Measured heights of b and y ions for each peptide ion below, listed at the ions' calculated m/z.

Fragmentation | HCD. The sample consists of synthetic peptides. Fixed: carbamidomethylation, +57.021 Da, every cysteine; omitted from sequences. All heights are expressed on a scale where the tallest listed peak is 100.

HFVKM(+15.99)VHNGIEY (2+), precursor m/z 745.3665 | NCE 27
* 182.0812 -> 2.4 <y(1)>;
* 285.1346 -> 95.2 <b(2)>;
* 311.1237 -> 6.0 <y(2)>;
* 384.2030 -> 23.3 <b(3)>;
* 448.2340 -> 3.4 <b(7)^2+>;
* 505.2555 -> 18.6 <b(8)^2+>;
* 512.2980 -> 5.4 <b(4)>;
* 533.7662 -> 36.1 <b(9)^2+>;
* 590.3082 -> 77.7 <b(10)^2+>;
* 595.2722 -> 5.6 <y(5)>;
* 654.8295 -> 100.0 <b(11)^2+>;
* 659.3334 -> 3.3 <b(5)>;
* 676.8370 -> 12.7 <y(11)^2+>;
* 732.3311 -> 15.4 <y(6)>;
* 758.4018 -> 8.3 <b(6)>;
* 895.4607 -> 20.8 <b(7)>;
* 978.4349 -> 4.5 <y(8)>;
* 1009.5037 -> 4.5 <b(8)>;
* 1106.5299 -> 14.4 <y(9)>;
* 1179.6091 -> 4.2 <b(10)>;
* 1205.5983 -> 34.1 <y(10)>;
* 1352.6667 -> 8.5 <y(11)>

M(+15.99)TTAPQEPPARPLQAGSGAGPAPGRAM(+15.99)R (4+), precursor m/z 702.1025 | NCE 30
* 175.1190 -> 1.0 <y(1)>;
* 249.0903 -> 25.1 <b(2)>;
* 350.1380 -> 6.4 <b(3)>;
* 352.1870 -> 0.2 <y(6)^2+>;
* 421.1751 -> 7.4 <b(4)>;
* 436.2320 -> 0.4 <y(8)^2+>;
* 464.7427 -> 0.3 <y(9)^2+>;
* 528.7720 -> 0.2 <y(11)^2+>;
* 537.2791 -> 0.3 <y(17)^3+>;
* 572.2880 -> 0.4 <y(12)^2+>;
* 589.3128 -> 0.6 <y(18)^3+>;
* 600.7988 -> 0.7 <y(13)^2+>;
* 636.3173 -> 2.3 <y(14)^2+>;
* 645.3428 -> 2.5 <y(20)^3+>;
* 647.3165 -> 0.2 <b(12)^2+>;
* 677.6937 -> 49.3 <y(21)^3+>;
* 700.3466 -> 0.6 <y(15)^2+>;
* 720.7079 -> 7.3 <y(22)^3+>;
* 763.3940 -> 5.2 <y(23)^3+>;
* 774.4039 -> 26.3 <y(7)>;
* 795.7450 -> 100.0 <y(24)^3+>;
* 805.4150 -> 1.7 <y(17)^2+>;
* 819.4240 -> 21.1 <y(25)^3+>;
* 853.1066 -> 19.6 <y(26)^3+>;
* 886.7891 -> 3.1 <y(27)^3+>;
* 1016.0369 -> 0.5 <y(21)^2+>

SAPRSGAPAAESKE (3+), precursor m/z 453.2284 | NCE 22
* 148.0604 -> 2.6 <y(1)>;
* 159.0764 -> 16.9 <b(2)>;
* 246.6187 -> 0.3 <y(4)^2+>;
* 256.1292 -> 0.2 <b(3)>;
* 276.1554 -> 1.8 <y(2)>;
* 278.6455 -> 0.6 <b(6)^2+>;
* 282.1372 -> 5.9 <y(5)^2+>;
* 314.1641 -> 6.5 <b(7)^2+>;
* 362.6905 -> 20.2 <b(8)^2+>;
* 363.1874 -> 14.1 <y(3)>;
* 366.1821 -> 99.2 <y(7)^2+>;
* 398.2090 -> 16.1 <b(9)^2+>;
* 401.7007 -> 1.4 <y(8)^2+>;
* 412.2303 -> 0.3 <b(4)>;
* 433.7276 -> 6.1 <b(10)^2+>;
* 492.2300 -> 11.6 <y(4)>;
* 498.2489 -> 1.7 <b(11)^2+>;
* 499.2623 -> 0.3 <b(5)>;
* 541.7649 -> 0.2 <b(12)^2+>;
* 551.7780 -> 0.7 <y(11)^2+>;
* 556.2838 -> 2.1 <b(6)>;
* 563.2672 -> 26.8 <y(5)>;
* 600.3044 -> 100.0 <y(12)^2+>;
* 605.8124 -> 0.7 <b(13)^2+>;
* 627.3209 -> 57.6 <b(7)>;
* 634.3043 -> 15.1 <y(6)>;
* 635.8229 -> 1.2 <y(13)^2+>;
* 731.3570 -> 9.0 <y(7)>;
* 795.4108 -> 4.8 <b(9)>;
* 866.4479 -> 1.0 <b(10)>;
* 995.4905 -> 0.3 <b(11)>;
* 1082.5225 -> 0.2 <b(12)>

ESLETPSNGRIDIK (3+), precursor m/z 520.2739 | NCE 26
* 147.1128 -> 8.5 <y(1)>;
* 217.0819 -> 5.5 <b(2)>;
* 260.1969 -> 42.0 <y(2)>;
* 330.1660 -> 1.0 <b(3)>;
* 451.7563 -> 2.6 <y(8)^2+>;
* 459.2086 -> 0.8 <b(4)>;
* 500.2827 -> 100.0 <y(9)^2+>;
* 550.8066 -> 84.2 <y(10)^2+>;
* 615.3279 -> 43.2 <y(11)^2+>;
* 650.3124 -> 1.0 <b(12)^2+>;
* 671.8699 -> 19.6 <y(12)^2+>;
* 701.4304 -> 1.1 <y(6)>;
* 715.3859 -> 6.7 <y(13)^2+>;
* 744.3410 -> 0.9 <b(7)>;
* 902.5054 -> 3.0 <y(8)>;
* 999.5582 -> 3.8 <y(9)>

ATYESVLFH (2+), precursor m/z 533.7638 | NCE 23
* 156.0768 -> 12.3 <y(1)>;
* 173.0921 -> 50.3 <b(2)>;
* 303.1452 -> 15.2 <y(2)>;
* 336.1554 -> 5.1 <b(3)>;
* 416.2292 -> 21.5 <y(3)>;
* 447.7214 -> 99.0 <y(7)^2+>;
* 465.1980 -> 15.0 <b(4)>;
* 498.2453 -> 20.5 <y(8)^2+>;
* 515.2977 -> 16.6 <y(4)>;
* 552.2300 -> 3.8 <b(5)>;
* 602.3297 -> 82.4 <y(5)>;
* 651.2985 -> 2.5 <b(6)>;
* 731.3723 -> 67.0 <y(6)>;
* 764.3825 -> 1.6 <b(7)>;
* 894.4356 -> 100.0 <y(7)>;
* 911.4509 -> 0.7 <b(8)>;
* 995.4833 -> 3.1 <y(8)>

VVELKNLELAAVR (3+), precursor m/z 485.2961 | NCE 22
* 175.1190 -> 1.2 <y(1)>;
* 199.1441 -> 25.9 <b(2)>;
* 208.6344 -> 0.9 <y(4)^2+>;
* 265.1765 -> 3.7 <y(5)^2+>;
* 274.1874 -> 1.9 <y(2)>;
* 328.1867 -> 3.2 <b(3)>;
* 345.2245 -> 9.5 <y(3)>;
* 398.7500 -> 0.8 <b(7)^2+>;
* 416.2616 -> 19.0 <y(4)>;
* 441.2708 -> 1.4 <b(4)>;
* 463.2713 -> 6.4 <b(8)^2+>;
* 507.3087 -> 6.2 <y(9)^2+>;
* 519.8134 -> 2.8 <b(9)^2+>;
* 529.3456 -> 20.5 <y(5)>;
* 555.3319 -> 1.4 <b(10)^2+>;
* 563.8508 -> 14.7 <y(10)^2+>;
* 628.3721 -> 100.0 <y(11)^2+>;
* 640.3846 -> 0.3 <b(12)^2+>;
* 658.3882 -> 5.1 <y(6)>;
* 677.9062 -> 23.6 <y(12)^2+>;
* 683.4086 -> 1.9 <b(6)>;
* 771.4723 -> 1.2 <y(7)>;
* 796.4927 -> 2.2 <b(7)>;
* 885.5153 -> 4.0 <y(8)>;
* 925.5353 -> 8.2 <b(8)>;
* 1013.6102 -> 0.3 <y(9)>;
* 1038.6194 -> 0.9 <b(9)>

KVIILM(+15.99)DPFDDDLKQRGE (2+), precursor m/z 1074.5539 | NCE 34
* 228.1707 -> 12.0 <b(2)>;
* 341.2547 -> 43.4 <b(3)>;
* 361.1830 -> 8.6 <y(3)>;
* 454.3388 -> 41.7 <b(4)>;
* 489.2416 -> 20.5 <y(4)>;
* 567.4229 -> 19.7 <b(5)>;
* 617.3365 -> 14.0 <y(5)>;
* 660.3149 -> 19.3 <y(11)^2+>;
* 714.4583 -> 3.9 <b(6)>;
* 717.8284 -> 2.9 <y(12)^2+>;
* 730.4206 -> 48.9 <y(6)>;
* 791.3461 -> 5.0 <y(13)^2+>;
* 829.4852 -> 16.2 <b(7)>;
* 845.4476 -> 35.5 <y(7)>;
* 847.8881 -> 2.7 <y(14)^2+>;
* 904.4302 -> 4.6 <y(15)^2+>;
* 960.4745 -> 36.3 <y(8)>;
* 960.9722 -> 4.7 <y(16)^2+>;
* 1075.5015 -> 9.2 <y(9)>;
* 1222.5698 -> 3.7 <y(10)>;
* 1319.6227 -> 100.0 <y(11)>;
* 1434.6495 -> 9.4 <y(12)>

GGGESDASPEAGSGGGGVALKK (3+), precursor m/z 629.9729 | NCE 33
* 115.0502 -> 8.3 <b(2)>;
* 147.1128 -> 5.5 <y(1)>;
* 172.0717 -> 14.2 <b(3)>;
* 275.2078 -> 8.9 <y(2)>;
* 301.1143 -> 13.2 <b(4)>;
* 308.2130 -> 0.3 <y(6)^2+>;
* 336.7238 -> 2.4 <y(7)^2+>;
* 365.2345 -> 3.1 <y(8)^2+>;
* 388.1463 -> 4.5 <b(5)>;
* 388.2918 -> 4.3 <y(3)>;
* 393.7452 -> 7.7 <y(9)^2+>;
* 437.2613 -> 7.7 <y(10)^2+>;
* 459.3289 -> 7.7 <y(4)>;
* 465.7720 -> 6.5 <y(11)^2+>;
* 501.2906 -> 8.5 <y(12)^2+>;
* 503.1732 -> 2.9 <b(6)>;
* 558.3973 -> 1.1 <y(5)>;
* 565.8118 -> 3.2 <y(13)^2+>;
* 574.2103 -> 3.5 <b(7)>;
* 614.3383 -> 100.0 <y(14)^2+>;
* 615.4188 -> 1.6 <y(6)>;
* 657.8542 -> 37.1 <y(15)^2+>;
* 661.2424 -> 4.1 <b(8)>;
* 672.4403 -> 4.8 <y(7)>;
* 693.3728 -> 17.2 <y(16)^2+>;
* 729.4617 -> 8.8 <y(8)>;
* 750.8863 -> 15.4 <y(17)^2+>;
* 786.4832 -> 18.4 <y(9)>;
* 794.4023 -> 36.0 <y(18)^2+>;
* 858.9236 -> 2.1 <y(19)^2+>;
* 873.5153 -> 9.4 <y(10)>;
* 887.3377 -> 1.8 <b(10)>;
* 930.5367 -> 24.4 <y(11)>;
* 1001.5738 -> 15.6 <y(12)>;
* 1015.3963 -> 1.2 <b(12)>;
* 1130.6165 -> 4.2 <y(13)>;
* 1227.6692 -> 14.6 <y(14)>;
* 1314.7012 -> 1.5 <y(15)>

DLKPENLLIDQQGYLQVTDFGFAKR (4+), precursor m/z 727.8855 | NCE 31
* 175.1190 -> 22.8 <y(1)>;
* 229.1183 -> 21.5 <b(2)>;
* 261.1634 -> 3.9 <y(4)^2+>;
* 303.2139 -> 4.3 <y(2)>;
* 349.1794 -> 5.3 <b(6)^2+>;
* 357.2133 -> 5.5 <b(3)>;
* 363.2083 -> 6.7 <y(6)^2+>;
* 374.2510 -> 8.4 <y(3)>;
* 405.7214 -> 20.9 <b(7)^2+>;
* 462.2635 -> 17.2 <b(8)^2+>;
* 471.2456 -> 13.5 <y(8)^2+>;
* 520.7798 -> 9.0 <y(9)^2+>;
* 578.3409 -> 14.6 <y(5)>;
* 583.3086 -> 9.9 <b(5)>;
* 584.8091 -> 10.4 <y(10)^2+>;
* 641.3511 -> 28.3 <y(11)^2+>;
* 697.3515 -> 63.3 <b(6)>;
* 722.8828 -> 11.8 <y(12)^2+>;
* 725.4093 -> 34.4 <y(6)>;
* 751.3936 -> 84.5 <y(13)^2+>;
* 810.4356 -> 100.0 <b(7)>;
* 814.4199 -> 4.9 <b(14)^2+>;
* 815.4229 -> 39.1 <y(14)^2+>;
* 840.4363 -> 19.2 <y(7)>;
* 879.4521 -> 28.7 <y(15)^2+>;
* 923.5197 -> 65.4 <b(8)>;
* 936.9656 -> 73.0 <y(16)^2+>;
* 941.4839 -> 55.2 <y(8)>;
* 984.5255 -> 12.2 <b(17)^2+>;
* 993.5076 -> 68.0 <y(17)^2+>;
* 1036.6038 -> 13.5 <b(9)>;
* 1040.5524 -> 33.4 <y(9)>;
* 1050.0497 -> 9.2 <y(18)^2+>;
* 1151.6306 -> 11.8 <b(10)>;
* 1168.6110 -> 19.0 <y(10)>;
* 1281.6949 -> 16.2 <y(11)>;
* 1501.7798 -> 10.5 <y(13)>